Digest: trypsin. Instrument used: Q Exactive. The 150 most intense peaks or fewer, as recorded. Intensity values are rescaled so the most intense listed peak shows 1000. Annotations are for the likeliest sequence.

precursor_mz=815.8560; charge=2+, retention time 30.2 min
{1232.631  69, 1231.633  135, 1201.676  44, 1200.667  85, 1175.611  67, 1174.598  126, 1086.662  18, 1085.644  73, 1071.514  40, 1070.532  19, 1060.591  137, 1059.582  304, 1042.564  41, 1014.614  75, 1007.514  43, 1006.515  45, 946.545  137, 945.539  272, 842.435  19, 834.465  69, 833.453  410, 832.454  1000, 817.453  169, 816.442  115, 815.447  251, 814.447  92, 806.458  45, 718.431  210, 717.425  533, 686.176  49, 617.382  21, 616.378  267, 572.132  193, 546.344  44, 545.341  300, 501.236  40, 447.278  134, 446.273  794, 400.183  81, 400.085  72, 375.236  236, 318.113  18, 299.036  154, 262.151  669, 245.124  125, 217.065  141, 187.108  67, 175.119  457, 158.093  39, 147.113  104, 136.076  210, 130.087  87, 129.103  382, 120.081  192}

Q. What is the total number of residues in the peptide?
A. 15 residues long.

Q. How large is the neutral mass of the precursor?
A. Using (m/z − 1.00728) × 2, the mass is 1629.697 Da.

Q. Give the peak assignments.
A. y1 +R at 175.119; y2 +S at 262.151; y3 +I at 375.236; y4 +A at 446.273; y5 +V at 545.341; y6 +A at 616.378; y7 +T at 717.425; y8 +D at 832.454; y9 +I at 945.539; y10 +N at 1059.582; y11 +D at 1174.598; y12 +G at 1231.633; b2 +M(ox)C(triox) at 299.036; b3 +T at 400.085; b5 +GD at 572.132; b6 +N at 686.176; y1-NH3 at 158.093; y2-NH3 at 245.124; y10-NH3 at 1042.564; internal-GDNI at 400.183; y4 isotope at 447.278; y5 isotope at 546.344; y6 isotope at 617.382; y7 isotope at 718.431; y8 isotope at 833.453; y9 isotope at 946.545; y10 isotope at 1060.591; y11 isotope at 1175.611; y12 isotope at 1232.631

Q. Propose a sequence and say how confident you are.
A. M(ox)C(triox)TGDNIDTAVAISR
Probability: 90%

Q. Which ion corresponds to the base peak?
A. m/z 832.454 is identified as y8, representing the last 8 residues (DTAVAISR), charge 1+.